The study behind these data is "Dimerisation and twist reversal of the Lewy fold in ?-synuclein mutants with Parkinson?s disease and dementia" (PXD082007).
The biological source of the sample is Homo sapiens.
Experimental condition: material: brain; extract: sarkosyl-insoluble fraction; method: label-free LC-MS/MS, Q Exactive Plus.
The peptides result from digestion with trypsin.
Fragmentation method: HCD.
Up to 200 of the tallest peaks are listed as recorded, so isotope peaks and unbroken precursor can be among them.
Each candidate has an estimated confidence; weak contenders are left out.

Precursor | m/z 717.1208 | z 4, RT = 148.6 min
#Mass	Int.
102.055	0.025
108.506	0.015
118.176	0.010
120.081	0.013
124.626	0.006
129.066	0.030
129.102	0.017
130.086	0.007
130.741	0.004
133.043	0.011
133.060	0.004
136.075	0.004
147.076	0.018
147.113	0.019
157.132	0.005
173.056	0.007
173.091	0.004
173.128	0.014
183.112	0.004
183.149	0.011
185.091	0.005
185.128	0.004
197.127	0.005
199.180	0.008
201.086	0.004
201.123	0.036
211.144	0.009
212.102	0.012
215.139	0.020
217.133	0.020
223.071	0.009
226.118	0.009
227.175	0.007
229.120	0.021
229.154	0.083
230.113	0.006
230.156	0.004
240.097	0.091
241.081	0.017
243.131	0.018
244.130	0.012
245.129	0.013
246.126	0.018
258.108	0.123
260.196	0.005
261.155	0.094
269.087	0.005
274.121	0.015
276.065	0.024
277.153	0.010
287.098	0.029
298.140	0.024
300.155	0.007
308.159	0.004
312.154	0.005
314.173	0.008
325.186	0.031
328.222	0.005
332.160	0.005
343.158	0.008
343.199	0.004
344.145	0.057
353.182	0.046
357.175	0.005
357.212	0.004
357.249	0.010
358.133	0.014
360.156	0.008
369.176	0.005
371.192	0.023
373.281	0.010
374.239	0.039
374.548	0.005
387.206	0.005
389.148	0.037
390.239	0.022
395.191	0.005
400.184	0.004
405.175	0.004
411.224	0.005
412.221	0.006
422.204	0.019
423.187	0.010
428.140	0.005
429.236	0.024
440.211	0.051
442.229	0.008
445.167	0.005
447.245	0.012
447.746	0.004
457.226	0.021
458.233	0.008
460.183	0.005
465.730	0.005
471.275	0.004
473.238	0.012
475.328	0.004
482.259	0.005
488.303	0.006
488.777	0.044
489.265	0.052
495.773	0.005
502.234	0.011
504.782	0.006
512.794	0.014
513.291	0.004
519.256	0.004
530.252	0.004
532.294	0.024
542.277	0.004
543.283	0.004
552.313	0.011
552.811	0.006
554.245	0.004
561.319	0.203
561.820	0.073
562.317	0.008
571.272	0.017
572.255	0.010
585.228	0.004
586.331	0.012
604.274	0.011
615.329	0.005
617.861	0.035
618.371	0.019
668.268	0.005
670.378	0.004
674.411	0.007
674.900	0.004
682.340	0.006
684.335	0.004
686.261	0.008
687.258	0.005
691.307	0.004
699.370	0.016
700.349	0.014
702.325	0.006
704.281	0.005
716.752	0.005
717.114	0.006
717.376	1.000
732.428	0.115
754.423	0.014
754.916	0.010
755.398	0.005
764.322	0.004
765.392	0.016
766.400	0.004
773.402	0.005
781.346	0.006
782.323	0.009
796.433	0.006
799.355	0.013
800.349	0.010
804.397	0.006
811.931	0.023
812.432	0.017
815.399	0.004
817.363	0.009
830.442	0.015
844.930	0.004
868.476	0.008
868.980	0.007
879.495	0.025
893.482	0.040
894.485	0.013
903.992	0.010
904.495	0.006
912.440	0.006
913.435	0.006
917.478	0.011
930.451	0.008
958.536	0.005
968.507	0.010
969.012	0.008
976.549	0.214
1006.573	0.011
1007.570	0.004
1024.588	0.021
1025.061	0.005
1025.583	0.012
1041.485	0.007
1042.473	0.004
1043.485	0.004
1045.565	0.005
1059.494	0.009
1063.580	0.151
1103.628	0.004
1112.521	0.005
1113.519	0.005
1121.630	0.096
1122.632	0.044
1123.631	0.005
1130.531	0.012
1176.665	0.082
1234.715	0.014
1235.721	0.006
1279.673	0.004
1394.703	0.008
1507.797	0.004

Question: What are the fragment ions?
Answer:
y10++: 561.319
y10: 1121.630
y2: 229.154
y10++ 13C: 561.820
y10 13C: 1122.632
int. LDC[Carbamidomethyl]: 389.148
y11++: 617.861
b3: 287.098
imm. E: 102.055
y14++: 811.931
y14++ 13C: 812.432
b4: 358.133
y13++: 754.423
y11: 1234.715
y9++: 512.794
b9-H2O: 799.355
b12: 1130.531
y10-H2O++: 552.313
imm. C(cam): 133.043
y9-H2O: 1006.573
y26+++: 917.478
int. LDC[Carbamidomethyl]I: 502.234
b9-NH3: 800.349
y3: 357.249
y17++: 968.507
y16++: 903.992
b9: 817.363
b11: 1059.494
y2-H2O: 211.144
int. LEA: 314.173
b10: 930.451
y10++ 13C2: 562.317
y17++ 13C: 969.012
int. PTDK: 442.229
y15++: 868.476
int. ALD: 300.155
b11-H2O: 1041.485
b2: 173.056
y15++ 13C: 868.980
y11 13C: 1235.721
y10-H2O++ 13C: 552.811
b10-H2O: 912.440
y16++ 13C: 904.495
b5: 445.167
y10 13C2: 1123.631
y10+++: 374.548
int. TLL: 328.222
b12-H2O 13C: 1113.519
y18++: 1025.061
b8: 704.281
int. C[Carbamidomethyl]IL: 387.206
b5-NH3: 428.140
b3-H2O: 269.087
int. ALDC[Carbamidomethyl]: 460.183
b12-H2O: 1112.521
y9++ 13C: 513.291
b11-NH3: 1042.473
y9-H2O 13C: 1007.570
y10-H2O: 1103.628
y6: 670.378
y2 13C: 230.156
b11-NH3 13C: 1043.485
b7-H2O: 585.228

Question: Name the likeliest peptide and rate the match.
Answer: DGNASGTTLLEALDC[Carbamidomethyl]ILPPTRPTDKPL, probability 99%

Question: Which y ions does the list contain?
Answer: y2, y3, y6, y9, y10, y11, y13, y14, y15, y16, y17, y18 and y26.